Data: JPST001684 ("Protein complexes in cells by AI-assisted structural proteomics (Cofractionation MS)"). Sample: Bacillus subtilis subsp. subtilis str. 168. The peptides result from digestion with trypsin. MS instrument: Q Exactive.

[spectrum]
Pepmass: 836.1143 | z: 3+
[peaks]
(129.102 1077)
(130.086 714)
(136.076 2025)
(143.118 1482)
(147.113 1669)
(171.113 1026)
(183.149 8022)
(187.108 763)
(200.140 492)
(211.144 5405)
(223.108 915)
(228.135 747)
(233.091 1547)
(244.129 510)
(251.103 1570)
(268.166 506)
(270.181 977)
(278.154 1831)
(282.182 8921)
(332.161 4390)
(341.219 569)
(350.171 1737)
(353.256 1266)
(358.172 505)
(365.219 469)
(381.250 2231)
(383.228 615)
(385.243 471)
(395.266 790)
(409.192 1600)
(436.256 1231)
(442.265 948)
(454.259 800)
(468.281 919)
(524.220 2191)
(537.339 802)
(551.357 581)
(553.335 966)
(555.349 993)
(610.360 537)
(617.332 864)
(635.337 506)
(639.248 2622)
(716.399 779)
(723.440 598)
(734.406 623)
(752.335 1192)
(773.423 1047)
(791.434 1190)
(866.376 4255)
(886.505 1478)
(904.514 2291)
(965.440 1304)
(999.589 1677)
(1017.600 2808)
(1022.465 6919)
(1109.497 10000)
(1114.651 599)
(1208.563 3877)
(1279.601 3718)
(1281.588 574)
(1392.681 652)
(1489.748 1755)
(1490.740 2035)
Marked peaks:
147.113 y1
278.154 y2
409.192 y3
524.220 y4
639.248 y5
752.335 y6
866.376 y7
965.440 y8
1022.465 y9
1109.497 y10
1208.563 y11
1279.601 y12
1392.681 y13
1489.748 y14
251.103 b2
350.171 b3
635.337 b6
734.406 b7
791.434 b8
904.514 b9
1017.600 b10
1114.651 b11
129.102 y1-H2O
130.086 y1-NH3
233.091 b2-H2O
332.161 b3-H2O
617.332 b6-H2O
716.399 b7-H2O
773.423 b8-H2O
886.505 b9-H2O
999.589 b10-H2O
223.108 a2
143.118 internal AV-CO
171.113 internal AV
183.149 internal LP-CO
187.108 internal SV
200.140 internal NI-CO
211.144 internal LP
228.135 internal NI
244.129 internal VSG
270.181 internal VGL
282.182 internal PIA
341.219 internal AVGL
358.172 internal SGVN
381.250 internal GLLP
385.243 internal VLTA
395.266 internal LPIA
468.281 internal PIAVS
136.076 immonium Y
1490.740 y14 isotope
Possible sequences:
* YSVLTAVGLLPIAVSGVNIDDMMK | high
Formula: C112H188N26O34S2; Share of listed intensity explained: 91%; Bonds covered: 20 of 23; Protein match: Glucose-6-phosphate isomerase (pgi, P80860); Location: 208-231; Order not fixed by the main ion series: Y1-S2, L4-A6